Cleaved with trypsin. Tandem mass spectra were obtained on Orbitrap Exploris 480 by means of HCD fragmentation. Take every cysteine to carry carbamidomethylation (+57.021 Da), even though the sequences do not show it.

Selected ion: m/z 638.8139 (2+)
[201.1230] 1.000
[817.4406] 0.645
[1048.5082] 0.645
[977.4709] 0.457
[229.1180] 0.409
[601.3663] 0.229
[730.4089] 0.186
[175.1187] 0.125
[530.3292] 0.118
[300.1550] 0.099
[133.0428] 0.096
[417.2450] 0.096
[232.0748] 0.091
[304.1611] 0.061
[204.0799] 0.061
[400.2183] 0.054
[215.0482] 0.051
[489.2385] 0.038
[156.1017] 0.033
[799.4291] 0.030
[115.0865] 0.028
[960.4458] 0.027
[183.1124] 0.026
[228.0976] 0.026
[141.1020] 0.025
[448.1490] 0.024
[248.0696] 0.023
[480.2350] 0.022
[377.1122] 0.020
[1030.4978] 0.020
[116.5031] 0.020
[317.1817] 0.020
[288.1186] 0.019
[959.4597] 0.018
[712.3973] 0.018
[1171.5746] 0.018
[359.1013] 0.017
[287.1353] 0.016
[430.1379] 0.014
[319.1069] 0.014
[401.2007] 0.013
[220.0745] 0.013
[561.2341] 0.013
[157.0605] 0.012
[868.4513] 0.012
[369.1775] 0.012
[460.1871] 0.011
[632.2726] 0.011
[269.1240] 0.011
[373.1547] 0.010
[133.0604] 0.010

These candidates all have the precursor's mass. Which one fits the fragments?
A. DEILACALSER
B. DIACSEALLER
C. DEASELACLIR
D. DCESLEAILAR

The answer is B. Counting the matched b and y ions gives 2 for A, 13 for B, 1 for C and 1 for D.

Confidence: high
Ion assignments: 175.1187 (y1) | 304.1611 (y2) | 417.2450 (y3) | 530.3292 (y4) | 601.3663 (y5) | 730.4089 (y6) | 817.4406 (y7) | 977.4709 (y8) | 489.2385 (y8²⁺) | 1048.5082 (y9) | 229.1180 (b2) | 300.1550 (b3) | 460.1871 (b4) | 287.1353 (y2-NH3) | 400.2183 (y3-NH3) | 712.3973 (y6-H2O) | 799.4291 (y7-H2O) | 959.4597 (y8-H2O) | 960.4458 (y8-NH3) | 480.2350 (y8-H2O²⁺) | 1030.4978 (y9-H2O) | 201.1230 (a2) | 204.0799 (internal-AC-CO) | 220.0745 (internal-CS-CO) | 232.0748 (internal-AC) | 248.0696 (internal-CS) | 288.1186 (internal-SEA) | 319.1069 (internal-ACS) | 359.1013 (internal-CSE-H2O) | 377.1122 (internal-CSE) | 401.2007 (internal-SEAL) | 448.1490 (internal-ACSE) | 133.0428 (Imm-C(cam))